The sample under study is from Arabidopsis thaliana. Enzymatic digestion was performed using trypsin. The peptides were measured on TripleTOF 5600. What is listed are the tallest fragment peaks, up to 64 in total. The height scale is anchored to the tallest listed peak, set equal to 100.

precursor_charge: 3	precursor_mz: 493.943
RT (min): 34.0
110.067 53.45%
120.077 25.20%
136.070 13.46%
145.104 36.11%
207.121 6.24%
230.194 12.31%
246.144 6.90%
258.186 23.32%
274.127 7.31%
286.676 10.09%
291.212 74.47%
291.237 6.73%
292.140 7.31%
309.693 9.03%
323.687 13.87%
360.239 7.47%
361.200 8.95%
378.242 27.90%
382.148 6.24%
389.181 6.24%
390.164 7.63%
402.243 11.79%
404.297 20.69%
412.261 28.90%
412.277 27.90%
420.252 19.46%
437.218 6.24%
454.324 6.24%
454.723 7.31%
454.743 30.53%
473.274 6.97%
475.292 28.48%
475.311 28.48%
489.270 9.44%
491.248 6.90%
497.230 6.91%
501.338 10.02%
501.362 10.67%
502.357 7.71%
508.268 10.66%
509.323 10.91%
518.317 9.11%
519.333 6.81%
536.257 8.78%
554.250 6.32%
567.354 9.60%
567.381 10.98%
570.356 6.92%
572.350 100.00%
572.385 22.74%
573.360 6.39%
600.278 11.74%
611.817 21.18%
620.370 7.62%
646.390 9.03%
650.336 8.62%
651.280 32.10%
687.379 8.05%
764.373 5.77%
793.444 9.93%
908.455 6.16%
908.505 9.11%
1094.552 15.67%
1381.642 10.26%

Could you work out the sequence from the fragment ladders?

The precursor has m/z 493.943 and charge 3+, which gives a neutral mass of 1478.807 Da.

y ladder from the C-terminus, baseline water + proton = 19.018:
y1 291.212: +272.194 = K(+144.10)
y2 378.242: +87.030 = S
y3 475.292: +97.050 = P
y4 572.350: +97.058 = P
y5 687.379: +115.029 = D
From the last y ion up to MH+: 792.44 = a gap, not read here

From a start of one proton (1.007), the b ions read from the N-terminal end:
b ion 412.261: +411.254 = a gap, not read here
b ion 509.323: +97.062 = P
b ion 646.390: +137.067 = H
b ion 793.444: +147.054 = F
b ion 908.455: +115.011 = D

Reading, N- to C-terminus: (411.254 Da)PHFDPPSK[+144.1021] (unresolved stretches are given as masses).

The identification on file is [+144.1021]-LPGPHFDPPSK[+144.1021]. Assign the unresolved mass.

- [+144.1021]-LPG: calculated 411.260, observed 411.254
The peptide's calculated mass is 1478.813 Da.

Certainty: high
Assigned peaks: 291.212 (y1), 378.242 (y2), 475.292 (y3), 572.350 (y4), 286.676 (y4++), 687.379 (y5), 611.817 (y10++), 412.261 (b3), 509.323 (b4), 646.390 (b5), 323.687 (b5++), 793.444 (b6), 908.455 (b7), 454.743 (b7++), 360.239 (y2-H2O), 230.194 (a1), 292.140 (int. GPH), 536.257 (int. PGPHF), 651.280 (int. PGPHFD), 120.077 (Imm-F)